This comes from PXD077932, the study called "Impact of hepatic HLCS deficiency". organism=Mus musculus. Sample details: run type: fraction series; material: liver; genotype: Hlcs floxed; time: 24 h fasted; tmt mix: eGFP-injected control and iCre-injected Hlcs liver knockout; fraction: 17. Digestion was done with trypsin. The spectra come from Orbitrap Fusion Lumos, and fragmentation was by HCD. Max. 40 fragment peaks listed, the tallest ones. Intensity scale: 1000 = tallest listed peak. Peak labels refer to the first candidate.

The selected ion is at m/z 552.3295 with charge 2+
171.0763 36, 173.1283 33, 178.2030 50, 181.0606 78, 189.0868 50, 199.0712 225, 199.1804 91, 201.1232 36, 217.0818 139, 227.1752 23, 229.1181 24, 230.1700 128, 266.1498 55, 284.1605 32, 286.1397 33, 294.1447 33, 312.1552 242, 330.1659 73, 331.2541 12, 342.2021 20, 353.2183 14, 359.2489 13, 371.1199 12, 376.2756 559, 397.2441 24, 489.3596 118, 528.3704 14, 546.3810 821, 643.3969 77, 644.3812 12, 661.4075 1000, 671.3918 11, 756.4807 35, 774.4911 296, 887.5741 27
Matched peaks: y1 at 376.2756, y2 at 489.3596, y3 at 546.3810, y4 at 661.4075, y5 at 774.4911, y6 at 887.5741, b2 at 217.0818, b3 at 330.1659, y1-NH3 at 359.2489, y3-H2O at 528.3704, y4-H2O at 643.3969, y4-NH3 at 644.3812, y5-H2O at 756.4807, b2-H2O at 199.0712, b3-H2O at 312.1552, a2 at 189.0868, int. SL-CO at 173.1283, int. LI-CO at 199.1804, int. SL at 201.1232, int. LI at 227.1752, int. ID at 229.1181, int. IDG at 286.1397, int. LID at 342.2021, intact tag at 230.1700
Peptide candidates:
- ESLIDGIK(+229.16) 80%
- ESILDGLK(+229.16) 20%
The I/L forms fit the peaks equally well.